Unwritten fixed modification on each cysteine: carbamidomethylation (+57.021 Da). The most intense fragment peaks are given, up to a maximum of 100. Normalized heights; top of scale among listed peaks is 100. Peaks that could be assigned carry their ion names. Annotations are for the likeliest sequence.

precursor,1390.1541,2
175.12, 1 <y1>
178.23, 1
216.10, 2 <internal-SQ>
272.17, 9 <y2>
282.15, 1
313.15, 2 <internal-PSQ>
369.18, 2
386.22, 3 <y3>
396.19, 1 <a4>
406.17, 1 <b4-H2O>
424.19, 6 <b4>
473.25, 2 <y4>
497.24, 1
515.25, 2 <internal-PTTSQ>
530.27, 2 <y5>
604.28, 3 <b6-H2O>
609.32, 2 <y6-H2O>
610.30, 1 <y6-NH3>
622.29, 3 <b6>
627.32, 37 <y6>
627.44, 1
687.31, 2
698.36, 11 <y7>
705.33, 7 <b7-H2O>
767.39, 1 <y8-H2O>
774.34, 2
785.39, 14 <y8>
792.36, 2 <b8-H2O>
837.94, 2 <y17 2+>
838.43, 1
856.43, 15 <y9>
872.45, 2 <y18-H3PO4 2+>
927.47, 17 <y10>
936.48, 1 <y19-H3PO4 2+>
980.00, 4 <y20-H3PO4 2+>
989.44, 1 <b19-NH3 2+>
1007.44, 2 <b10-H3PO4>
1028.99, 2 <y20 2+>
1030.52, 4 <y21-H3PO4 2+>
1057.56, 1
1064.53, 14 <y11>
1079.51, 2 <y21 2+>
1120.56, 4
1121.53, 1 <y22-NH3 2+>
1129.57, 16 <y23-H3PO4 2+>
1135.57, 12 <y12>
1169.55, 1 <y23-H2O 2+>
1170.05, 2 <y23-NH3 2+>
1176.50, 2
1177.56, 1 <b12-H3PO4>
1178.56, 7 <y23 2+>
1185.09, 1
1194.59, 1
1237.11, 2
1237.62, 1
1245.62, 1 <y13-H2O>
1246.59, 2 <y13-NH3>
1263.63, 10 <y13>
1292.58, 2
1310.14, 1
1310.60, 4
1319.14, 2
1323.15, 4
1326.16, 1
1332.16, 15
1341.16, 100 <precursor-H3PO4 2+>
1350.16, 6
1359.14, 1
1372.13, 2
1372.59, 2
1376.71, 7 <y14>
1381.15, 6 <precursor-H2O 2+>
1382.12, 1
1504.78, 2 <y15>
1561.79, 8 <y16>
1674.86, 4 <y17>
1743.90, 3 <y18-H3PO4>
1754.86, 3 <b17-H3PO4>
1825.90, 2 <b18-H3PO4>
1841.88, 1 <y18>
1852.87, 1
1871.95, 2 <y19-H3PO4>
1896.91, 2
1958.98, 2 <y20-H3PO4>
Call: [-17.0265]-QPSQPTTSQS[+79.9663]LGQLQAHAASAPGSNPR
ID confidence: 99%
Molecular formula: C112H180N37O44P
Calculated mass: 2778.2722 Da
Mass error: +7.7 ppm
Share of listed intensity explained: 84%
Backbone bonds with an ion: 21 of 26
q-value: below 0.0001
Residues whose order the peaks leave open: Q1-Q4, P5-T6, S8-Q9

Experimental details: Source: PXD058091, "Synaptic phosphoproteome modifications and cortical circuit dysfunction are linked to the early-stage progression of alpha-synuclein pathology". The sample was prepared from Mus musculus. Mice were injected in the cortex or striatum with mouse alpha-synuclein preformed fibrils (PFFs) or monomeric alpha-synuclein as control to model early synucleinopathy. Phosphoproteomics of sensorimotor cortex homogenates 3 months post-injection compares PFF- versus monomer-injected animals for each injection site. Sample conditions: strain: C57; material: sensorimotor cortex homogenate; treatment: alpha-synuclein preformed fibrils; time: 3 months post-injection; extract: phosphopeptide enrichment (PolyMAC). The proteins were cleaved with trypsin. Fragmentation was carried out by HCD, with Orbitrap Fusion Lumos as the instrument.